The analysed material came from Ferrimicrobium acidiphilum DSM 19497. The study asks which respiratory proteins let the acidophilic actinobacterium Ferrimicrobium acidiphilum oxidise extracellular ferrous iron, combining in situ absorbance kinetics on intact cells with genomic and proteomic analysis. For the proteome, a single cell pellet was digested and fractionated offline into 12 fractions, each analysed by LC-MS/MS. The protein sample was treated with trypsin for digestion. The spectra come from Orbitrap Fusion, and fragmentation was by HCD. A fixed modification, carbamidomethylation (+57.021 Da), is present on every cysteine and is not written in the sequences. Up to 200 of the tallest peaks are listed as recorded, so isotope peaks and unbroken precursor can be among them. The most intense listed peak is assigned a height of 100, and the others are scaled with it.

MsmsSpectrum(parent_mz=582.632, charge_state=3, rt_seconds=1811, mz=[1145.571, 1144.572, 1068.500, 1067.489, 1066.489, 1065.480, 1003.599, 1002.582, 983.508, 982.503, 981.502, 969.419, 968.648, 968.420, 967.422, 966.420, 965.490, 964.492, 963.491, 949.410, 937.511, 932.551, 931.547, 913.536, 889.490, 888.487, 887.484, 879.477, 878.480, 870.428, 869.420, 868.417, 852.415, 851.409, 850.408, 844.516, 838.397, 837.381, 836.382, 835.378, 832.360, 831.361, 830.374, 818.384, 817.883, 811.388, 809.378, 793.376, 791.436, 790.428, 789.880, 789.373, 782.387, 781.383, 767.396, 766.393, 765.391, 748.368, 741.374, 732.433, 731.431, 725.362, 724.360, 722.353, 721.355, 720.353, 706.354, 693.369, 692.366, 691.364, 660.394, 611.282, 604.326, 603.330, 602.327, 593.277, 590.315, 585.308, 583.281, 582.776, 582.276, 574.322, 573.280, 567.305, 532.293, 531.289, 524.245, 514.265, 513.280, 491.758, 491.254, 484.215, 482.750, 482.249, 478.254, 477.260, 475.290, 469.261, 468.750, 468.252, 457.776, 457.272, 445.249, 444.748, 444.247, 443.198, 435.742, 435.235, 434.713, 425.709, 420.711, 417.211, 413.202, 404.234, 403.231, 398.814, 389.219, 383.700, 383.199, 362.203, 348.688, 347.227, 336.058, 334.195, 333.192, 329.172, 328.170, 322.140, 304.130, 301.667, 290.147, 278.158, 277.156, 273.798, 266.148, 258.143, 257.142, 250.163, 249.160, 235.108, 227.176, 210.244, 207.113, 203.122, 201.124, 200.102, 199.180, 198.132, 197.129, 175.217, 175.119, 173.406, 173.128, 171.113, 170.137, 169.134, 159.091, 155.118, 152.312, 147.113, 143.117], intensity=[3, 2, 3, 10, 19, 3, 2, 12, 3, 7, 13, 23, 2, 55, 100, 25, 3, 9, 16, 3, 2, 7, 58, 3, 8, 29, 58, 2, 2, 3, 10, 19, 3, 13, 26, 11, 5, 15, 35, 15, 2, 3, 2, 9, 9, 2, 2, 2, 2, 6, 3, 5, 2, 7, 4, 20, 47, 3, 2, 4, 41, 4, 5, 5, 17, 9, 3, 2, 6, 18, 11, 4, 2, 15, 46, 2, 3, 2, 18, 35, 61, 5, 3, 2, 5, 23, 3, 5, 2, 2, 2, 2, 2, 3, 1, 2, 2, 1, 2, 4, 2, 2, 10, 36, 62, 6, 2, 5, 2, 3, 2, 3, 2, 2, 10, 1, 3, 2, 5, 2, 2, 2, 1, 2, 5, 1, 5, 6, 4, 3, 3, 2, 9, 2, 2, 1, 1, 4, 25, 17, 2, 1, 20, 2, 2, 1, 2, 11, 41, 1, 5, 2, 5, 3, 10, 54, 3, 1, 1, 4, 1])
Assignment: AVSHESLGSLYAQIDR
Confidence: firm
Modifications: none; Calculated monoisotopic mass: 1744.8744 Da; Matched intensity: 25%; Backbone bonds with an ion: 13 of 15; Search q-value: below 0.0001; Taxon: Ferrimicrobium acidiphilum; Observed mass: 1744.874 Da; Residues whose order the peaks leave open: A1-V2, H4-E5
Fragment matches:
143.117	a2+
171.113	b2+
175.119	y1+
257.142	y4-H2O++
258.143	b3+
266.148	y4++
290.147	y2+
301.667	y5++
383.199	y6++
383.700	y6++ 13C
403.231	y3+
404.234	y3+ 13C
425.709	b9-H2O++
434.713	b9++
482.249	b10-H2O++
482.750	b10-H2O++ 13C
491.254	b10++
491.758	b10++ 13C
513.280	y4-H2O+
514.265	y4-NH3+
524.245	b5+
531.289	y4+
532.293	y4+ 13C
583.281	a6+
602.327	y5+
603.330	y5+ 13C
611.282	b6+
706.354	b7-H2O+
724.360	b7+
725.362	b7+ 13C
748.368	y6-NH3+
765.391	y6+
766.393	y6+ 13C
767.396	y6+ 13C2
781.383	b8+
782.387	b8+ 13C
850.408	b9-H2O+
851.409	b9-H2O+ 13C
852.415	b9-H2O+ 13C2
868.417	b9+
869.420	b9+ 13C
870.428	b9+ 13C2
878.480	y7+
879.477	y7+ 13C
963.491	b10-H2O+
964.492	b10-H2O+ 13C
965.490	b10-H2O+ 13C2
981.502	b10+
982.503	b10+ 13C
983.508	b10+ 13C2
1144.572	b11+
1145.571	b11+ 13C